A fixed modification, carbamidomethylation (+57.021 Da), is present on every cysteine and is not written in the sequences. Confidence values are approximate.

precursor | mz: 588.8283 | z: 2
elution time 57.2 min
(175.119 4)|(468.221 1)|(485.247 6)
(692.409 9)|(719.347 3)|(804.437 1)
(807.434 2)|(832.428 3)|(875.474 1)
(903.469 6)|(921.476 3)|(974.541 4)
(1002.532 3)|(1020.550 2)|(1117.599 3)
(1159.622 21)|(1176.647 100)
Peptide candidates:
- RVNDYALAVR - 0.99
PTMs: none
Elemental formula: C51H85N17O15
Monoisotopic mass: 1175.6411 Da
Explained intensity: 86%
Bond coverage: 8 of 9
Precursor neutral mass: 1175.642 Da
Order not fixed by the main ion series: Y5-A6
Identified fragments: 175.119 y1; 468.221 b4-NH3; 485.247 b4; 692.409 y6; 719.347 b6; 804.437 a7; 807.434 y7; 832.428 b7; 875.474 a8; 903.469 b8; 921.476 y8; 974.541 a9; 1002.532 b9; 1020.550 y9; 1176.647 p

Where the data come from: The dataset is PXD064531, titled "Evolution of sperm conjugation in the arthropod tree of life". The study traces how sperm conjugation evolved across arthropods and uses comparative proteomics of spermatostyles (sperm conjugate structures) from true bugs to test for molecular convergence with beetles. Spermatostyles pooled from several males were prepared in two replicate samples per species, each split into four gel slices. Sample details: organism: Lepyronia quadrangularis; material: spermatostyles (pooled from several males); extract: SDS-PAGE gel slice, in-gel tryptic digest; fraction: gel slice 4. Proteolysis: trypsin. Mass spectrometer used: Orbitrap Fusion Lumos.